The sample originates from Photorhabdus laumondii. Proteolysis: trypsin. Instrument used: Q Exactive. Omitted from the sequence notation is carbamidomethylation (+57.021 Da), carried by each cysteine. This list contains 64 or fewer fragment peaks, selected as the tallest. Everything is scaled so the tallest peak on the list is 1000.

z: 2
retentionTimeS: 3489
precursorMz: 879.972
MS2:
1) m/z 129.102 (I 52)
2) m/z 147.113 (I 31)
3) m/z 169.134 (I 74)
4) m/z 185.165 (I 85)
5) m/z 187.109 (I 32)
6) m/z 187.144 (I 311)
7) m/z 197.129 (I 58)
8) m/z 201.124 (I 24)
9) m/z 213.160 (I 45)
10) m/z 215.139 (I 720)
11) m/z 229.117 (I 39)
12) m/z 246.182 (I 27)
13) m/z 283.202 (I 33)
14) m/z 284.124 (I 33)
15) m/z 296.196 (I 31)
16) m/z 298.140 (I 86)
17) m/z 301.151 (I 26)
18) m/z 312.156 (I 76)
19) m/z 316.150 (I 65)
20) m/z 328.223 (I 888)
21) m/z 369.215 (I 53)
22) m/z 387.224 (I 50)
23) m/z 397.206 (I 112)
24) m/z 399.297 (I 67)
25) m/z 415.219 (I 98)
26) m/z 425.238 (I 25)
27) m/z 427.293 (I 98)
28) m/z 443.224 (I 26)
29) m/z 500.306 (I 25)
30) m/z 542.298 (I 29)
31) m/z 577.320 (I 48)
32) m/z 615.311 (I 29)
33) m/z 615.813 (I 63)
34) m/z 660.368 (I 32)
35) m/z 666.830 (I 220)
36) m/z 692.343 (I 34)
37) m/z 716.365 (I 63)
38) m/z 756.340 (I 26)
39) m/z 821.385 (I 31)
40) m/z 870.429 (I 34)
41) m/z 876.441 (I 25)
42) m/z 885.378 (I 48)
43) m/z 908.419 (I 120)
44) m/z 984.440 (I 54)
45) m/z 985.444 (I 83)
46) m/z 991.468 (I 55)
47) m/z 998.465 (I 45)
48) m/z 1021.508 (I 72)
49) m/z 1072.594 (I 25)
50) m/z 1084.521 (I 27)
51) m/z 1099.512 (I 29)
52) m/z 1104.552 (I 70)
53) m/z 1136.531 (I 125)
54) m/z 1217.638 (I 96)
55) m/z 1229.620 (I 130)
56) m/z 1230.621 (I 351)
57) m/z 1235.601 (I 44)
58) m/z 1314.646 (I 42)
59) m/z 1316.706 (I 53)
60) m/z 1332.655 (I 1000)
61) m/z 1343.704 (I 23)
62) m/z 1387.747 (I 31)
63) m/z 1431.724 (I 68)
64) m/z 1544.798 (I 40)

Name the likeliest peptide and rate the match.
{"TILVPVDISEDELTSK": "almost certain"}

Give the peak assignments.
129.102	y1-H2O
147.113	y1
185.165	internal LV-CO
187.144	a2
197.129	b2-H2O
201.124	internal IS
213.160	internal LV
215.139	b2
229.117	internal DI
296.196	internal VPV
298.140	internal DIS-H2O
312.156	internal PVD
316.150	internal DIS
328.223	b3
399.297	a4
415.219	internal VDIS
425.238	internal PVDI
427.293	b4
577.320	y5
666.830	y12²⁺
692.343	y6
716.365	y13²⁺
821.385	y7
908.419	y8
1021.508	y9
1136.531	y10
1235.601	y11
1314.646	y12-H2O
1332.655	y12
1431.724	y13
1544.798	y14

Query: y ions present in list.
y1, y5, y6, y7, y8, y9, y10, y11, y12, y13 and y14.

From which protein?
Universal stress protein (GPY51_08175, A0A6L9JL18), residues 4 to 19.